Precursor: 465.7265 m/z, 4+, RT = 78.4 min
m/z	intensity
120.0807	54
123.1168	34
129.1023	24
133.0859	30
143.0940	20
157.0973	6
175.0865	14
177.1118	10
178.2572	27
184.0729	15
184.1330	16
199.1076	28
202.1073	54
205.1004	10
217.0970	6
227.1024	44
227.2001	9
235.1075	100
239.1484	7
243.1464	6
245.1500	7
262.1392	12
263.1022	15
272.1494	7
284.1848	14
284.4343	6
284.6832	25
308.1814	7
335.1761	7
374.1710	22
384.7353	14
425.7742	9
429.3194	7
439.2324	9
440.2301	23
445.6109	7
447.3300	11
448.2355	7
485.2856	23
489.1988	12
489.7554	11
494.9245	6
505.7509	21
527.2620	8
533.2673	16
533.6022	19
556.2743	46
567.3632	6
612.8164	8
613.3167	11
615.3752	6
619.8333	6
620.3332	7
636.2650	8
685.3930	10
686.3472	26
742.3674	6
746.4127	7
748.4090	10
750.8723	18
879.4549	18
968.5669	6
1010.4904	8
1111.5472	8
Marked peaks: {"y2": 262.1392, "y6": 748.4090, "y7": 879.4549, "y7++": 440.2301, "y8": 1010.4904, "y8++": 505.7509, "y9": 1111.5472, "y9++": 556.2743, "y10++": 612.8164, "y11++": 686.3472, "y12++": 750.8723, "y13+++": 533.2673, "b2": 263.1022, "b4": 489.1988, "b5": 636.2650, "a2": 235.1075, "int(FPE)": 374.1710, "Imm-F": 120.0807, "y13+++ M+1": 533.6022, "y10++ M+1": 613.3167}
Suggested sequence: DFPEFLTMMARKMKD
Probability: 0.99
Formula: C82H130N20O23S3
Precursor mass error: -0.6 ppm
Intensity explained: 43%
From protein: Calmodulin-1 (CALM1, P0DP23)
Position in protein: 65-79
Protein's organism: Homo sapiens

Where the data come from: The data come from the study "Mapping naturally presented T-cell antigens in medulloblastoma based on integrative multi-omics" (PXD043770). Derived from Homo sapiens. The sample: material: brain tumor tissue; clinical group: medulloblastoma; extract: HLA class II immunoprecipitation (Tü39 and L243). Which protease was used? None; the peptides were measured undigested. Instrument and fragmentation method: Orbitrap Fusion Lumos, HCD.